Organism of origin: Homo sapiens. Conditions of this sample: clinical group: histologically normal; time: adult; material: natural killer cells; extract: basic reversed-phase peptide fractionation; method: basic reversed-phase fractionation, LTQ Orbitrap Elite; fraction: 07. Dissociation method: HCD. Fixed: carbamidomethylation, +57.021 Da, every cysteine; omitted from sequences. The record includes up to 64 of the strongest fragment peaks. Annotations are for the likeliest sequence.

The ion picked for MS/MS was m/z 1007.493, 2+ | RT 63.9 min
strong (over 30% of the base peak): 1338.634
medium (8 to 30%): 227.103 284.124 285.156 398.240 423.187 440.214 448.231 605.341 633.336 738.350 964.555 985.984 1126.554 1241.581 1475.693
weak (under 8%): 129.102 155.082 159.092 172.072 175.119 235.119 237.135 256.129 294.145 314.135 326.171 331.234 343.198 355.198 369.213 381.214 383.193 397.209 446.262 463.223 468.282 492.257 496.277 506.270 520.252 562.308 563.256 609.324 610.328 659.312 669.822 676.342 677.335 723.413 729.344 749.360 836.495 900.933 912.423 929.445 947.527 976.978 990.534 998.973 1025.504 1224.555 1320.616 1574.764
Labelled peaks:
y(1) 175.119
y(3) 448.231
y(4) 563.256
y(6) 749.360
y(7) 912.423
y(8) 1025.504
y(9) 1126.554
y(10) 1241.581
y(11) 1338.634
y(11)^2 669.822
y(12) 1475.693
y(12)^2 738.350
y(13) 1574.764
y(15)^2 900.933
y(16)^2 929.445
b(4) 440.214
b(6) 676.342
y(10)-NH3 1224.555
y(11)-H2O 1320.616
y(12)-H2O^2 729.344
a(1) 129.102
prec-NH3^2 998.973
int. GP 155.082
int. PE 227.103
int. HP 235.119
int. VH 237.135
int. GPE 284.124
int. PDT 314.135
int. PEV 326.171
int. GPEV 383.193
imm W 159.092
Rank 1: [Carbamyl]-LGPEVHPDTIYSVDWSR (prob. 90%)
Modified residues: carbamylation on the N-terminus | Molecular formula: C90H132N24O29 | Theoretical neutral mass: 2012.9592 Da | Explained intensity: 60% | Measured neutral mass: 2012.971 Da | Order taken from the database: P3-E4, S12-V13, W15-S16